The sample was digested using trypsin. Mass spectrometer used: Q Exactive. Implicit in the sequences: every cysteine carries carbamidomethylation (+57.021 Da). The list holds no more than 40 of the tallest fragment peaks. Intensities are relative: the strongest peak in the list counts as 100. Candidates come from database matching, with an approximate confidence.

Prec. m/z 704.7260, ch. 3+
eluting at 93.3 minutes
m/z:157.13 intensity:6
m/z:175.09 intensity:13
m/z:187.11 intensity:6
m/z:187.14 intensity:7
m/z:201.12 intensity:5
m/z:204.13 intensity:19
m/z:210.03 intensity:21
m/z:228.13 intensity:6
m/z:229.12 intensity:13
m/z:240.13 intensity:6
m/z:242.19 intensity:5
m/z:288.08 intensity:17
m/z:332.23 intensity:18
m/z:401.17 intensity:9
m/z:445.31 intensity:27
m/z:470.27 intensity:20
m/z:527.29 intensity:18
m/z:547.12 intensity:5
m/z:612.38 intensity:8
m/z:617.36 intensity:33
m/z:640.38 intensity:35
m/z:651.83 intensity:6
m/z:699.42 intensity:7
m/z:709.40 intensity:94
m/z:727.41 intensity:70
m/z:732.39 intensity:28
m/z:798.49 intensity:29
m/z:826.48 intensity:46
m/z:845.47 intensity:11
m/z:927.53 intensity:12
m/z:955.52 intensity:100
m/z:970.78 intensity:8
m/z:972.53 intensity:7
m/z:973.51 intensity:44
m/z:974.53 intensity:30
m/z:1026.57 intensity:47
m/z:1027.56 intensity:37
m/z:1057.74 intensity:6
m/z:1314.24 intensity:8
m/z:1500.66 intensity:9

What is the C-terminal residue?
It is lysine (K).

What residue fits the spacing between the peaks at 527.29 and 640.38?
The peaks are 113.09 apart, matching leucine or isoleucine (L/I) with residue mass 113.08.

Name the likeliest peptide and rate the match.
RAIEGLSVEALGALDGDLKGK 0.99

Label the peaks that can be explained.
m/z 187.11: y2-NH3+
m/z 201.12: int(LS)
m/z 204.13: y2+
m/z 229.12: int(VE)
m/z 242.19: int(LK)
m/z 288.08: int(DGD)
m/z 332.23: y3+
m/z 401.17: int(LDGD)
m/z 445.31: y4+
m/z 470.27: b4+
m/z 527.29: b5+
m/z 612.38: a6+
m/z 617.36: y6+
m/z 640.38: b6+
m/z 699.42: a7+
m/z 709.40: b7-H2O+
m/z 727.41: b7+
m/z 732.39: y7+
m/z 798.49: a8+
m/z 826.48: b8+
m/z 845.47: y8+
m/z 927.53: a9+
m/z 955.52: b9+
m/z 974.53: b20-H2O++

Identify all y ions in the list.
y2, y3, y4, y6, y7 and y8.

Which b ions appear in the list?
b4, b5, b6, b7, b8 and b9.

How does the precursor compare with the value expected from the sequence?
We calculate m/z 704.7268, so the error is -1.2 ppm.